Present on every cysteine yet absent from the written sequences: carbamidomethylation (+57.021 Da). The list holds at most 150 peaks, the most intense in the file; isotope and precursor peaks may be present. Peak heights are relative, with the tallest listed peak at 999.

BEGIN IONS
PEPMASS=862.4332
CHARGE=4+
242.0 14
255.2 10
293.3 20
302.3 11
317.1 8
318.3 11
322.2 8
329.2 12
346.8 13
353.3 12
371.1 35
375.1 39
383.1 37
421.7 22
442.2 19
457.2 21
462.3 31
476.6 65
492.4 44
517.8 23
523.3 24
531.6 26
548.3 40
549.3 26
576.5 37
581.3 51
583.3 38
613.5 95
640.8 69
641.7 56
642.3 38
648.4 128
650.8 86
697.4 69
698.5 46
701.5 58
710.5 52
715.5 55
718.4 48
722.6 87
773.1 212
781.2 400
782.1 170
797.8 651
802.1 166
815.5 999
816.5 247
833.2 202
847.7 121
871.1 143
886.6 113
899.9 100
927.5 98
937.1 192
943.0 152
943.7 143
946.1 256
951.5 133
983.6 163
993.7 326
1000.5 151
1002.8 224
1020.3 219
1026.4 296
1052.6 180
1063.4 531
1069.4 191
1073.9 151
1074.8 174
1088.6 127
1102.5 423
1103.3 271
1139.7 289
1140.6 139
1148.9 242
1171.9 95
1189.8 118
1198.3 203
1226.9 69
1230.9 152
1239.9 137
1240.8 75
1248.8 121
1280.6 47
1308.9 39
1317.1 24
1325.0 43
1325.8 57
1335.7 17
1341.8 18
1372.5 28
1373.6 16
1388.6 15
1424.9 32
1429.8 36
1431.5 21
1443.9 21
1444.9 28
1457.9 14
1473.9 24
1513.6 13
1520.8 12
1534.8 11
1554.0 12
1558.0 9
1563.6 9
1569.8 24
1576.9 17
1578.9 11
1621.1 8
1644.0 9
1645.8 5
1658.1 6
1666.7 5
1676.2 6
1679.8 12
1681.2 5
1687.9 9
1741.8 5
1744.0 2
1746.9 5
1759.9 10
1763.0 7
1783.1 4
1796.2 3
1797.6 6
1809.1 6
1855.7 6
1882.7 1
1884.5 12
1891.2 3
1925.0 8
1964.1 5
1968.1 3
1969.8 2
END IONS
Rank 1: EIQQNHNLEHGFDLTNLYEVTK[Label:13C(6)15N(2)]PYIAEGR[Label:13C(6)15N(4)] [99%]
Explained intensity: 55%; Bonds covered: 17 of 28; Precursor neutral mass: 3445.704 Da; Stretches of unproven order: E1-Q4, N5-H6, N7-E9, T15-N16, Y24-E27, G28-R29
Identified fragments: 718.4 y(6), 815.5 y(7), 951.5 y(8), 1052.6 y(9), 576.5 y(10)²⁺, 1280.6 y(11), 640.8 y(11)²⁺, 1443.9 y(12), 722.6 y(12)²⁺, 886.6 y(15)²⁺, 943.0 y(16)²⁺, 1000.5 y(17)²⁺, 1073.9 y(18)²⁺, 1102.5 y(19)²⁺, 781.2 y(20)³⁺, 899.9 y(23)³⁺, 983.6 y(25)³⁺, 650.8 b(11)²⁺, 946.1 b(16)²⁺, 1148.9 b(19)²⁺, 1198.3 b(20)²⁺, 1248.8 b(21)²⁺, 1069.4 b(27)³⁺, 937.1 b(16)-H2O²⁺, 993.7 b(17)-H2O²⁺, 1139.7 b(19)-H2O²⁺, 613.5 b(5) or b(10)-H2O²⁺, 1002.8 b(17)²⁺ or b(25)³⁺, 1020.3 y(26)-H2O³⁺ or b(26)-H2O³⁺, 1026.4 y(26)³⁺ or b(26)³⁺, 1088.6 b(9)-H2O or b(28)³⁺, 1239.9 b(21)-H2O²⁺ or b(21)-NH3²⁺, 816.5 y(7) isotope

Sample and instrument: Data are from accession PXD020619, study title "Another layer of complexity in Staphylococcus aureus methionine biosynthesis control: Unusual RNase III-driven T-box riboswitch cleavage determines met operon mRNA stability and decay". The biological source of the sample is Staphylococcus aureus subsp. aureus str. Newman. The peptides come from proteins digested with trypsin. Fragment m/z values are accurate only to about 0.5.